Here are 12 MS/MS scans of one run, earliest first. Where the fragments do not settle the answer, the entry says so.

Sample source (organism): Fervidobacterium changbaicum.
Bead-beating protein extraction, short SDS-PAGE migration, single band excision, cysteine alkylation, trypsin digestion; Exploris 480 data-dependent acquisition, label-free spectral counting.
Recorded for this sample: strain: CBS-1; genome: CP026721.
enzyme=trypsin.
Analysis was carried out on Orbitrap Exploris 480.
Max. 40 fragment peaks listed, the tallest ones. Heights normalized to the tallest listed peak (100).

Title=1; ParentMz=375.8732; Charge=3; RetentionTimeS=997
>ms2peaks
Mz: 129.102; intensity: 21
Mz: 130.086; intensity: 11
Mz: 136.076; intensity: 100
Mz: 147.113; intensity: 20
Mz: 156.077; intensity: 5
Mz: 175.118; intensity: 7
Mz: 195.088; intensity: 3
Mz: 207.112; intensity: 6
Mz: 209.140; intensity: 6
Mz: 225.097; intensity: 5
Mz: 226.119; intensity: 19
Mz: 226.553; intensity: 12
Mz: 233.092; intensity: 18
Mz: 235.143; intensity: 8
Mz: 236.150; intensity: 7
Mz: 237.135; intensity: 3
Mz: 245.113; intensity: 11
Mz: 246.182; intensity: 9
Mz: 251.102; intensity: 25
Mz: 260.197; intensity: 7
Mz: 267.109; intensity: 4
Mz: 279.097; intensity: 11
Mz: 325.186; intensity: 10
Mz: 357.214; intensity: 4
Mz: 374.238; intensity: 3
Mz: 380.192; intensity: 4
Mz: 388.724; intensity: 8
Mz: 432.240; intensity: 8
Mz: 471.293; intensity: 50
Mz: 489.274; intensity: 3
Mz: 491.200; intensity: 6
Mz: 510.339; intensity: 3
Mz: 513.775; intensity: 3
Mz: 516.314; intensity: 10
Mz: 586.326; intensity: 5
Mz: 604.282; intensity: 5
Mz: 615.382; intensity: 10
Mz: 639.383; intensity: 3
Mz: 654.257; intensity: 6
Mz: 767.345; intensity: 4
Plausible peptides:
#1 VYSHEHILK - confident
Interpreted peaks: 147.113 y1; 260.197 y2; 510.339 y4; 639.383 y5; 388.724 y6^2; 432.240 y7^2; 513.775 y8^2; 129.102 y1-18; 130.086 y1-17; 235.143 a2; 380.192 internal EHI; 491.200 internal SHEH; 136.076 immonium Y

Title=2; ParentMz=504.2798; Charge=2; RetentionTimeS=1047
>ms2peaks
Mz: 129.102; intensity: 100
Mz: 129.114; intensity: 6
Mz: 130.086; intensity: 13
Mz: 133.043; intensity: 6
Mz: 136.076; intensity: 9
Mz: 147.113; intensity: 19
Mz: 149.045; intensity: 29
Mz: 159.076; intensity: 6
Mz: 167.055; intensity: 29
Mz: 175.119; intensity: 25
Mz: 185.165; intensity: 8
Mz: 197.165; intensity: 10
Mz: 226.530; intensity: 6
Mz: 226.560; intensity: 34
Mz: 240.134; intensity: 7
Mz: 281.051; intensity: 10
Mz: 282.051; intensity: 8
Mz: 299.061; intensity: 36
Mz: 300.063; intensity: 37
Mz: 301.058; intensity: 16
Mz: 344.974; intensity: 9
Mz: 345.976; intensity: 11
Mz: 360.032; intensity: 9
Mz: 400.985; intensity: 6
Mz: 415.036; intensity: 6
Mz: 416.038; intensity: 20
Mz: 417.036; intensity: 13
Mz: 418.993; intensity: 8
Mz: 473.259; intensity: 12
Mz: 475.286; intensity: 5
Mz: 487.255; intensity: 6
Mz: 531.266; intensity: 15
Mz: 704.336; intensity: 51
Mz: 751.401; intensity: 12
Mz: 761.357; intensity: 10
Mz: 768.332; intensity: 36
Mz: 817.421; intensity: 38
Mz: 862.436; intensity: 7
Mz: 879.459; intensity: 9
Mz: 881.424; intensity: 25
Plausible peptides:
#1 KQFENTLK - probable
Interpreted peaks: 147.113 y1; 475.286 y4; 751.401 y6; 879.459 y7; 129.102 y1-18; 130.086 y1-17; 862.436 y7-17; 240.134 b2-17

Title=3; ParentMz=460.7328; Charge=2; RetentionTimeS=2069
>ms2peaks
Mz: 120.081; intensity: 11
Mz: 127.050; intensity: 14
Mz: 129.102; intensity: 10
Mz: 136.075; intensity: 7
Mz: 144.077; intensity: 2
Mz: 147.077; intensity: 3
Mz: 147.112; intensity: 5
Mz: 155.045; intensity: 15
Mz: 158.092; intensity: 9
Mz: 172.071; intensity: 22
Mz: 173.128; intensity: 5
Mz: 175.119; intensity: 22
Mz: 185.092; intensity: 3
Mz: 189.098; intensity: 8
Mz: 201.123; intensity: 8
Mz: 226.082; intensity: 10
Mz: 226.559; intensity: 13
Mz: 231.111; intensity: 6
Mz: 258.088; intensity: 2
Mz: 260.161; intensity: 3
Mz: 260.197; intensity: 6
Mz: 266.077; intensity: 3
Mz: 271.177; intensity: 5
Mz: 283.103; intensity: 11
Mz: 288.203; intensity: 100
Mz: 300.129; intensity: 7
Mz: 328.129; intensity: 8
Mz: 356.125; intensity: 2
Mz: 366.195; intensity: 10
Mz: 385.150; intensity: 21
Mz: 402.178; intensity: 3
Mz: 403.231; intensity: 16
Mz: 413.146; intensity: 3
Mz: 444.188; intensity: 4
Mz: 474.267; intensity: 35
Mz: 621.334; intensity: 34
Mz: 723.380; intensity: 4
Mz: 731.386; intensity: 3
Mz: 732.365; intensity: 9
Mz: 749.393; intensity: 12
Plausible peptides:
#1 GNQFADIR - confident
Interpreted peaks: 175.119 y1; 288.203 y2; 403.231 y3; 474.267 y4; 621.334 y5; 749.393 y6; 172.071 b2; 300.129 b3; 158.092 y1-17; 271.177 y2-17; 731.386 y6-18; 732.365 y6-17; 366.195 y6-18^2; 155.045 b2-17; 283.103 b3-17; 144.077 a2; 120.081 immonium F

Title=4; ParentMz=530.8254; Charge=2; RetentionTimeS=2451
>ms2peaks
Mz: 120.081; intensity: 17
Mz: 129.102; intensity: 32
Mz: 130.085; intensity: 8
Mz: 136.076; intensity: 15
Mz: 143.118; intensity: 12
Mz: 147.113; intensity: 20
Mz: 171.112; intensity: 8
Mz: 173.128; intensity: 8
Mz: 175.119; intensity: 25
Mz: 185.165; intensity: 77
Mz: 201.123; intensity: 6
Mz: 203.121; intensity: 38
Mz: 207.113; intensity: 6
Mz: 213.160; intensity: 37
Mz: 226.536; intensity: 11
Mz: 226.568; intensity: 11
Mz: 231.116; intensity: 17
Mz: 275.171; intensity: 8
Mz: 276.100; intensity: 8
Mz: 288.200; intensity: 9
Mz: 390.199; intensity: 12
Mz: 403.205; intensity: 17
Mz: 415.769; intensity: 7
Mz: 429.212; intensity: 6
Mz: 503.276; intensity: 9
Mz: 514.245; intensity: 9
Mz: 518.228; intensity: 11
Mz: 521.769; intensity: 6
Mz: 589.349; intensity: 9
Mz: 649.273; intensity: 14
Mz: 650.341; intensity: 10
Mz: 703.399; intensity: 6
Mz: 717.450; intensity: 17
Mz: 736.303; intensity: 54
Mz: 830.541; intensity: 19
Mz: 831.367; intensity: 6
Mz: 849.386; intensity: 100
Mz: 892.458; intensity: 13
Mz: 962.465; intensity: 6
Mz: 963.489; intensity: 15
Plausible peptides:
#1 MVIKELTVK - confident
Interpreted peaks: 147.113 y1; 589.349 y5; 717.450 y6; 830.541 y7; 415.769 y7^2; 231.116 b2; 129.102 y1-18; 130.085 y1-17; 203.121 a2

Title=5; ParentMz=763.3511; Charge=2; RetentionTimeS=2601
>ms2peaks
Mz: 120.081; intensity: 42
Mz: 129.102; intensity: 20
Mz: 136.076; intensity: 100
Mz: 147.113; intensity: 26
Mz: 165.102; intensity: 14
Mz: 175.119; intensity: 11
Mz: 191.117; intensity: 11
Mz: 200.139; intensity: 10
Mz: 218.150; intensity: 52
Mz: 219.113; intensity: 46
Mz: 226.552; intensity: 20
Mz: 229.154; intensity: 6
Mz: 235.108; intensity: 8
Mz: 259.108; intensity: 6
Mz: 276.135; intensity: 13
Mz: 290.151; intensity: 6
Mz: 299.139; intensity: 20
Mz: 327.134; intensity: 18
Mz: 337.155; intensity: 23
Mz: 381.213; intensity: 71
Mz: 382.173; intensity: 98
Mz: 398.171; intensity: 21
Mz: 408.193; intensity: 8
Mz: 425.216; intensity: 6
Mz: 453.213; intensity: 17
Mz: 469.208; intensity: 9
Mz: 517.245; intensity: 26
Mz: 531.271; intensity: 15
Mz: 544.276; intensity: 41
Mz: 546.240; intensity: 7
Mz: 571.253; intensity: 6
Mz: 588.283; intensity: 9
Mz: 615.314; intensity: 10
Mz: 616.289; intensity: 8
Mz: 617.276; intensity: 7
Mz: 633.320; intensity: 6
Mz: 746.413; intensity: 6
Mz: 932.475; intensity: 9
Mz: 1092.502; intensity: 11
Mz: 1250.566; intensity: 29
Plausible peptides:
#1 FQGTC[Carbamidomethyl]GEIEVTER - confident
Interpreted peaks: 175.119 y1; 633.320 y5; 746.413 y6; 932.475 y8; 1092.502 y9; 1250.566 y11; 276.135 b2; 615.314 y5-18; 616.289 y5-17; 588.283 y10-18^2; 617.276 y11-17^2; 259.108 b2-17; 120.081 immonium F

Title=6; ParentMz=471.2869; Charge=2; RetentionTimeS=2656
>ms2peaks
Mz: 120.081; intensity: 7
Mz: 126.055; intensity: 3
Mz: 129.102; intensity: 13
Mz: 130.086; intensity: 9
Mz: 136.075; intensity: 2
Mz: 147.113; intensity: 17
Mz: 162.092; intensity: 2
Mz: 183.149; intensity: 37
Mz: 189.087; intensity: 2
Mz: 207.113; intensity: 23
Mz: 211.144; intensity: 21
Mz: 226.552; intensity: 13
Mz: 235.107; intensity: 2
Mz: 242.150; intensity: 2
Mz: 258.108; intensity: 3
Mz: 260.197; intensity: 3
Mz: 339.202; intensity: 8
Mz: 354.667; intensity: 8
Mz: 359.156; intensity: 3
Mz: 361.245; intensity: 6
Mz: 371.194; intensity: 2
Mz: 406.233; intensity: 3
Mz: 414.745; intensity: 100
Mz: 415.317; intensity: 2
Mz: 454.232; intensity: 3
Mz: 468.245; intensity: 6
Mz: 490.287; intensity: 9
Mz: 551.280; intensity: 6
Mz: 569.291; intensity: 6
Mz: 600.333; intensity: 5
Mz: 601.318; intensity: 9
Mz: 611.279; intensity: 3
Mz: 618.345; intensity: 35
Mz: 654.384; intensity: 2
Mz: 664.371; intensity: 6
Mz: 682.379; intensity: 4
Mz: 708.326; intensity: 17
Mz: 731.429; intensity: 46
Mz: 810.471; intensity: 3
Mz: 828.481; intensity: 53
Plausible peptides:
#1 IPLQETLK - confident
Interpreted peaks: 147.113 y1; 260.197 y2; 361.245 y3; 490.287 y4; 618.345 y5; 731.429 y6; 828.481 y7; 414.745 y7^2; 211.144 b2; 682.379 b6; 129.102 y1-18; 130.086 y1-17; 600.333 y5-18; 601.318 y5-17; 810.471 y7-18; 406.233 y7-17^2; 664.371 b6-18; 183.149 a2; 654.384 a6; 242.150 internal LQ; 258.108 internal QE; 339.202 internal PLQ; 359.156 internal QET; 371.194 internal LQE; 468.245 internal PLQE; 569.291 internal PLQET

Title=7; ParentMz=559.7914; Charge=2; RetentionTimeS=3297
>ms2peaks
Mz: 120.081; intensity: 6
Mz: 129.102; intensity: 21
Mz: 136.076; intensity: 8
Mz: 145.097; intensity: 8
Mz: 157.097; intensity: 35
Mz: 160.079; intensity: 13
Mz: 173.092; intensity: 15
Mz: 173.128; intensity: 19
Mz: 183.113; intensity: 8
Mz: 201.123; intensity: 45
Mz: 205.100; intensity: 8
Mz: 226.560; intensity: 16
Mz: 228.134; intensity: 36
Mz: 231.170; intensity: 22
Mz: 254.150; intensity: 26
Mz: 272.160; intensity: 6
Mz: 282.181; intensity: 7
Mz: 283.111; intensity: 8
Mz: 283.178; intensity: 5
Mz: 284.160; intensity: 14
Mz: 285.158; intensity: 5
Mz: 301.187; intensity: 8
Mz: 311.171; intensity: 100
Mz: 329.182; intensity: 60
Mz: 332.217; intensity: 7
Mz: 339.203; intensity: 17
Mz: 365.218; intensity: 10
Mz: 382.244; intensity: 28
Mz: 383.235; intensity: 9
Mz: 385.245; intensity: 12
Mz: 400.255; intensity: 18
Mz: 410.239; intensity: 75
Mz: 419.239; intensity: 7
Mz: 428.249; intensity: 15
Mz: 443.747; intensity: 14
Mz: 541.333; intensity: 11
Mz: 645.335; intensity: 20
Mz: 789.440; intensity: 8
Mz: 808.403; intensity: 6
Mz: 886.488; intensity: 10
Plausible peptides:
#1 MTPSELEALK - possible
Interpreted peaks: 789.440 y7; 886.488 y8; 443.747 y8^2; 129.102 y1-18; 205.100 a2

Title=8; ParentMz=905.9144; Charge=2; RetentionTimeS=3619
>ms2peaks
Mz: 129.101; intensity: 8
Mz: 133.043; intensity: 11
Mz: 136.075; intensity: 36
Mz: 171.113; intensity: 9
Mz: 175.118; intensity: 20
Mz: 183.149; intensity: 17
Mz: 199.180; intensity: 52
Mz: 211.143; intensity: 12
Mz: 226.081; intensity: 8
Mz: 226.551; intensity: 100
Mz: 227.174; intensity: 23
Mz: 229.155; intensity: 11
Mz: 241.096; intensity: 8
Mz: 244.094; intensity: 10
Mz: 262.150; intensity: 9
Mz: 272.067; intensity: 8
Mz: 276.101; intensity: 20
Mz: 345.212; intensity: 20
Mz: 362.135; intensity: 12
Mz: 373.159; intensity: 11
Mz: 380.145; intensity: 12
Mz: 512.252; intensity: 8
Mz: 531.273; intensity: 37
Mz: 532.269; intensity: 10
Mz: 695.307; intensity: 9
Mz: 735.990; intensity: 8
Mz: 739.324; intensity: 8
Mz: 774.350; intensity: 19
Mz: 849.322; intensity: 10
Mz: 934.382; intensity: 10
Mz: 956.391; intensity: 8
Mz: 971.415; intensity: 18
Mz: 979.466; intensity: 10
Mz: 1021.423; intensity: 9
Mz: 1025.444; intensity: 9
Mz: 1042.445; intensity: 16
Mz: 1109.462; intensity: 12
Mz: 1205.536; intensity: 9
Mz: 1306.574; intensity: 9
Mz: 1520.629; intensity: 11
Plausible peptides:
#1 IIYDTYASNEEM[Oxidation]FAK - probable
Interpreted peaks: 512.252 y4; 971.415 y8; 1042.445 y9; 1205.536 y10; 1306.574 y11; 227.174 b2; 129.101 y1-18; 1025.444 y9-17; 199.180 a2; 362.135 internal YDT-18; 380.145 internal YDT; 136.075 immonium Y

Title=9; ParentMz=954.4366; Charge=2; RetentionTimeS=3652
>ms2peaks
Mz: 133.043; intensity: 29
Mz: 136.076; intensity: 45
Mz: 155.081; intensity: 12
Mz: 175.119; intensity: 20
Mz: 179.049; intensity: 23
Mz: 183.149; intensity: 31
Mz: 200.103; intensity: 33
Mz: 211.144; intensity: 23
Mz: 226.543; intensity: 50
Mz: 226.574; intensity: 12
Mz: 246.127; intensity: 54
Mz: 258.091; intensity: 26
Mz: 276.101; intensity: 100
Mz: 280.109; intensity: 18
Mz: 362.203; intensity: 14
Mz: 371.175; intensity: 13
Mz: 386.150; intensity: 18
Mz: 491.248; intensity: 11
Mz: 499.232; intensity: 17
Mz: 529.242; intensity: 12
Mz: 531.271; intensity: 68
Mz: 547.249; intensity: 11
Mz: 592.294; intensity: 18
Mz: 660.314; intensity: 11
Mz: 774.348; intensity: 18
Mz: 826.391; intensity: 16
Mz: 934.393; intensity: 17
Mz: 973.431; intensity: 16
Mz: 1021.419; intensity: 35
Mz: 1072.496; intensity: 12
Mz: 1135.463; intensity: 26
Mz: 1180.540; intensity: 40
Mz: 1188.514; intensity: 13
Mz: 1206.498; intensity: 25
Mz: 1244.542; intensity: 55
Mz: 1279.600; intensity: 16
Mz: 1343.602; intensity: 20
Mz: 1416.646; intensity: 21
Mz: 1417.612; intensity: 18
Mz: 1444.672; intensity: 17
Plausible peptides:
#1 GAAYTTVGDVM[Oxidation]SFTETNK - confident
Interpreted peaks: 362.203 y3; 491.248 y4; 592.294 y5; 826.391 y7; 973.431 y8; 1072.496 y9; 1244.542 y11; 1343.602 y12; 1444.672 y13; 200.103 b3; 1417.612 b14; 1180.540 y11-64; 547.249 b6-18; 136.076 immonium Y

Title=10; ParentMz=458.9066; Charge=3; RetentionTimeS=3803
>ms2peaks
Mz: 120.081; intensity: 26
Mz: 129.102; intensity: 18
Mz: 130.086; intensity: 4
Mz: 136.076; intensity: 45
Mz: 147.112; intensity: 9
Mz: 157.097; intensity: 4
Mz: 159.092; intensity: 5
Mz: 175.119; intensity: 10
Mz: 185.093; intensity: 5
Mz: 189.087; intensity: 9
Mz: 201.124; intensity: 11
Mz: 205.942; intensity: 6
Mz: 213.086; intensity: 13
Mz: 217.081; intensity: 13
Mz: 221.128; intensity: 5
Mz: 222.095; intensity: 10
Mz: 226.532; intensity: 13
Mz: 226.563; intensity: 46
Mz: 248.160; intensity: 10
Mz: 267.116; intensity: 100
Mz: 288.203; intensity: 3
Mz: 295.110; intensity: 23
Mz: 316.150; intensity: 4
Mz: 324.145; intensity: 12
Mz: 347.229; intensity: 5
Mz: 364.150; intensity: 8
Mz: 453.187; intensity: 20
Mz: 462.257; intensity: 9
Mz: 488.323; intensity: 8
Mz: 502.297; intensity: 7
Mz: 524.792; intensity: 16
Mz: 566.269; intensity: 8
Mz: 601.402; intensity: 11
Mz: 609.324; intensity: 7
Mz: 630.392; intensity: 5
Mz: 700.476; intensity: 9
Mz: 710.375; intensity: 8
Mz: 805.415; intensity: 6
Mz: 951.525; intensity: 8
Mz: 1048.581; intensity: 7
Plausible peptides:
#1 WHEIVTFDVTK - confident
Interpreted peaks: 147.112 y1; 248.160 y2; 347.229 y3; 462.257 y4; 609.324 y5; 710.375 y6; 324.145 b2; 453.187 b3; 566.269 b4; 129.102 y1-18; 130.086 y1-17; 316.150 internal DVT; 364.150 internal TFD; 120.081 immonium F; 159.092 immonium W

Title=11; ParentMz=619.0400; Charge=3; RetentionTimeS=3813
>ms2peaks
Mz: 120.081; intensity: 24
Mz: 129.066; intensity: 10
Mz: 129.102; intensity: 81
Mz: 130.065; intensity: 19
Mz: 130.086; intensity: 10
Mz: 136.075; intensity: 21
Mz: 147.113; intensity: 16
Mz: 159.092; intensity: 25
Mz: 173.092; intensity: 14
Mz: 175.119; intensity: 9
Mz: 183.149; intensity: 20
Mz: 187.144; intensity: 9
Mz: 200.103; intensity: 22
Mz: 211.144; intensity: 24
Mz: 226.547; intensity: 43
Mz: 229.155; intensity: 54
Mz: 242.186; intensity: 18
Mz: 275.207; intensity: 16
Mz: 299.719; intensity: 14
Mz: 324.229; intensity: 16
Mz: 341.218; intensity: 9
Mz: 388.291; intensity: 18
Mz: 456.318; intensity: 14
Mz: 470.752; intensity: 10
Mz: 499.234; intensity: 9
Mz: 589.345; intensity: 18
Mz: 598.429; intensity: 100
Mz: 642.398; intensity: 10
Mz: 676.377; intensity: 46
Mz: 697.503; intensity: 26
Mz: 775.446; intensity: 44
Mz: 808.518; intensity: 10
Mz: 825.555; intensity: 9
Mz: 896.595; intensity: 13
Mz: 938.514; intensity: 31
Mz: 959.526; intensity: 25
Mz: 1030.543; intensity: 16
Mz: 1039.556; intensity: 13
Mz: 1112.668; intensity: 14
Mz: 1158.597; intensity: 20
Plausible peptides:
#1 KITIWTSEAQVPILKK - confident
Interpreted peaks: 147.113 y1; 275.207 y2; 388.291 y3; 598.429 y5; 299.719 y5^2; 697.503 y6; 825.555 y7; 896.595 y8; 1112.668 y10; 242.186 b2; 456.318 b4; 642.398 b5; 959.526 b8; 129.102 y1-18; 130.086 y1-17; 183.149 internal PI-28; 211.144 internal PI; 324.229 internal PIL; 159.092 immonium W
Likely interfering peptide: AGATYVSPFIGR, 2+, precursor 619.83. Ions: 129.066 b2; 175.119 y1; 200.103 b3; 589.345 y5; 676.377 y6; 775.446 y7; 938.514 y8; 1039.556 y9

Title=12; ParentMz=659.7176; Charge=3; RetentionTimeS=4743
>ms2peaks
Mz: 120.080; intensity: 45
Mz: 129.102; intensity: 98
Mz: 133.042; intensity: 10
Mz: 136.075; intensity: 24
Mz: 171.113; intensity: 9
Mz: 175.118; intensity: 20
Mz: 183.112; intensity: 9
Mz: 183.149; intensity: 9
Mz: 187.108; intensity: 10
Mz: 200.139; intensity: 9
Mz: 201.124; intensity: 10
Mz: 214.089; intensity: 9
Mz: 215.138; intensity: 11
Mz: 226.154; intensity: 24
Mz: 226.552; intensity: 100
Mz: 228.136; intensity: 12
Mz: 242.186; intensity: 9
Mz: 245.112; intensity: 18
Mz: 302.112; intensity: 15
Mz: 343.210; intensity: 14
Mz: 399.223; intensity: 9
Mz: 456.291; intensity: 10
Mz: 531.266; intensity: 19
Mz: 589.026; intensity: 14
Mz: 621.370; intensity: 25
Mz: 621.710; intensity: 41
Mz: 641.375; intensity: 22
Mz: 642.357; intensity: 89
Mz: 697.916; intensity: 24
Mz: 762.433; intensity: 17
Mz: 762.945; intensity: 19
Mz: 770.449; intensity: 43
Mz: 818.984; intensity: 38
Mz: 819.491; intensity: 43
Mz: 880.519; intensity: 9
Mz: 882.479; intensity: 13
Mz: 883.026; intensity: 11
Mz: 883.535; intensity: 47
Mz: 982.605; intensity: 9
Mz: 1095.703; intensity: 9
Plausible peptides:
#1 DPKLEIGELVLKGEIPAR - confident
Interpreted peaks: 175.118 y1; 343.210 y3; 456.291 y4; 642.357 y6; 770.449 y7; 883.535 y8; 982.605 y9; 1095.703 y10; 641.375 y12^2; 697.916 y13^2; 762.433 y14^2; 818.984 y15^2; 883.026 y16^2; 589.026 y16^3; 621.370 y17^3; 399.223 internal GELV; 621.710 y17^3 M+1; 819.491 y15^2 M+1